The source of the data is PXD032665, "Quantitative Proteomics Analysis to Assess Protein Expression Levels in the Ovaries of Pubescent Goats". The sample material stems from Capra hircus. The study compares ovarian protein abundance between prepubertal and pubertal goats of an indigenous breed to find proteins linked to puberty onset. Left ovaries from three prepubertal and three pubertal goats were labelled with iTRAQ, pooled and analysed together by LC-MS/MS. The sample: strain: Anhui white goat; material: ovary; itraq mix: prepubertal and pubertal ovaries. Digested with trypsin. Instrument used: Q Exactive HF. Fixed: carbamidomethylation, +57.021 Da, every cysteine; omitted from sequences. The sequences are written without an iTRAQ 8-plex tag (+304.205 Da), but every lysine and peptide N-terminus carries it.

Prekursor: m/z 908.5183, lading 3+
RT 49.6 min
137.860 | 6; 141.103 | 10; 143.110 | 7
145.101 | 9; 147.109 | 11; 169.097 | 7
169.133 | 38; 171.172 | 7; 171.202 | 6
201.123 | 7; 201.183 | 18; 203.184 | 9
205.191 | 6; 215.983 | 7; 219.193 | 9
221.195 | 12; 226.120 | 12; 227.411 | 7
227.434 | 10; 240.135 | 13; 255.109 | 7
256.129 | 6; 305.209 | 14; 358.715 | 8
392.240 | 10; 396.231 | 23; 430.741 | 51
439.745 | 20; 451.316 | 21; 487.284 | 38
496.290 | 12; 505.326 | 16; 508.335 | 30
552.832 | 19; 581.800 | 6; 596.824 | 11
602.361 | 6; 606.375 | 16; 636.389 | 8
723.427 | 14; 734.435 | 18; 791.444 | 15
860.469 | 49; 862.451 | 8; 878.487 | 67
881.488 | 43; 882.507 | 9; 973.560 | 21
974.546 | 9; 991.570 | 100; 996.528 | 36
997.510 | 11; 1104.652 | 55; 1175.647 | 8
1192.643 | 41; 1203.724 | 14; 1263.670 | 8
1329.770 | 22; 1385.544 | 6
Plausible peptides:
* SLTQGSLIVGSLAPVN(deam)GTSQGK	99%
Mods: deamidation on N16
Calculated monoisotopic mass: 2722.5326 Da
Intensity explained: 61%
Assigned peaks: 141.103: int(AP-28); 169.097: int(AP); 201.123: int(SL); 305.209: tag ion; 392.240: b1; 451.316: y1; 505.326: b2; 508.335: y2; 596.824: y9^2; 606.375: b3; 636.389: y3; 723.427: y4; 734.435: b4; 791.444: b5; 860.469: b6-18; 878.487: b6; 881.488: y6; 973.560: b7-18; 974.546: b7-17; 991.570: b7; 996.528: y7; 1104.652: b8; 1192.643: y9; 1203.724: b9; 1263.670: y10; 1329.770: b11-18